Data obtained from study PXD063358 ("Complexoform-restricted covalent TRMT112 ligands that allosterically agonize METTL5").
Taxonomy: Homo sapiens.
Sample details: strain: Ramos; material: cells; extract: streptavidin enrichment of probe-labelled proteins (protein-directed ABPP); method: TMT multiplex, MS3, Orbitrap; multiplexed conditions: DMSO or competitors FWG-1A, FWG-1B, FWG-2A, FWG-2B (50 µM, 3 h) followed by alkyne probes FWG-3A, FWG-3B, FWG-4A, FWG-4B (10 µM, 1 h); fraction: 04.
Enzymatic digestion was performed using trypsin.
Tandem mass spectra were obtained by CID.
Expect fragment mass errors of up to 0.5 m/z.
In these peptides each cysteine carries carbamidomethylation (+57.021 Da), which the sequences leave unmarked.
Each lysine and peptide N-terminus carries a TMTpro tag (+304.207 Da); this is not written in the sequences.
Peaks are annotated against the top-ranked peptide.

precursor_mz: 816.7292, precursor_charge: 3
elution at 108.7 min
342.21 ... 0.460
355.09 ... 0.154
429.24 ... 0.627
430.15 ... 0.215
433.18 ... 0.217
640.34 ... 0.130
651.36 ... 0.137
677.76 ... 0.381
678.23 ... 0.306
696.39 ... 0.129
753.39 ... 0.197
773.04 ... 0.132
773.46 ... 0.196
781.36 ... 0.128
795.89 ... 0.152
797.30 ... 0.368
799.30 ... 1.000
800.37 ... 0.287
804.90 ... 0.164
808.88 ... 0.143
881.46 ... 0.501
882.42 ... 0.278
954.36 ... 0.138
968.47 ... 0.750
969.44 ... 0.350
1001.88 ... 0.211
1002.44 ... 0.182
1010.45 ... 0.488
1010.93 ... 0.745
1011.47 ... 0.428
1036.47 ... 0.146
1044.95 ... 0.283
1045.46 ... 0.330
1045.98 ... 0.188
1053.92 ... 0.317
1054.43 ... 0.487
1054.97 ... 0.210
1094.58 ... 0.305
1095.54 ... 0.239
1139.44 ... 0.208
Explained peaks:
342.21: y3 +PLL
429.24: y4 +S
696.39: y7 +PGL
753.39: y8 +G
1094.58: y11 +PED
433.18: b2 +AG
651.36: b4 +M[+15.9949]A
881.46: b6 +TE
968.47: b7 +S
677.76: b11^2+
954.36: b17^2+
1010.93: b18^2+ +L
1054.43: b19^2+ +S
1044.95: b19-H2O^2+
430.15: y4 M+1
882.42: b6 M+1
969.44: b7 M+1
1095.54: y11 M+1
Call: AGM[+15.9949]ATESPSDSPEDGPGLSPLL - probable, 90%
Mods: oxidation on M3; Molecular formula: C97[13C]7H167N23[15N]2O40S; Error: -1.7 ppm; Bond coverage: 10 of 21; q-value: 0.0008; Taxon: Homo sapiens; Residues whose order the peaks leave open: A1-G2, M3-A4, T5-E6, P8-S11, P12-D14, P16-G17, P20-L22